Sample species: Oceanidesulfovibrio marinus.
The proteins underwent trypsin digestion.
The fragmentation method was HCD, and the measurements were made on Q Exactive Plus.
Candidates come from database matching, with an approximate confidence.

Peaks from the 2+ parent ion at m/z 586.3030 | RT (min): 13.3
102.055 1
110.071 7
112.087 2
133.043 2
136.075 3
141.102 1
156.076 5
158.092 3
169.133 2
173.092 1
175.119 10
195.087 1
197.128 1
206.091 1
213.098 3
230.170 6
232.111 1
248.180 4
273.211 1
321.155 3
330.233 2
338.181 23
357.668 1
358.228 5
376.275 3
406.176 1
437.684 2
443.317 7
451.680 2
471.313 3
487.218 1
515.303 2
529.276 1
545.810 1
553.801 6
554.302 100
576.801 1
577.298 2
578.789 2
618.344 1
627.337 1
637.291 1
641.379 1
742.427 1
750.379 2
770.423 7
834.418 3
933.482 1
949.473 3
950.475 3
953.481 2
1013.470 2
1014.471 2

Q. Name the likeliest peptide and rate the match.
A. [+229.1629]-QIM[+15.9949]SEYR
Reliability: high, 99%
Close rivals: none close

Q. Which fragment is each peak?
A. {"imm(E)": 102.055, "imm(R-NH3)": 112.087, "imm(Y)": 136.075, "y1-NH3": 158.092, "y1": 175.119, "cleaved tag": 230.170, "y2-NH3": 321.155, "a1": 330.233, "y2": 338.181, "b1": 358.228, "a2": 443.317, "b2": 471.313, "p-CH4SO²⁺": 554.302, "p-H2O²⁺": 577.298, "b3": 618.344, "y5-CH4SO": 637.291, "b4-CH4SO": 641.379, "y6-CH4SO": 750.379, "b5-CH4SO": 770.423, "b5": 834.418, "b6-CH4SO": 933.482}

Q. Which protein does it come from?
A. Inosine-5'-monophosphate dehydrogenase (guaB, A0A6P1ZEJ9), residues 111 to 117.

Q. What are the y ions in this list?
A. y1 and y2.

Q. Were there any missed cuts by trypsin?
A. None were missed.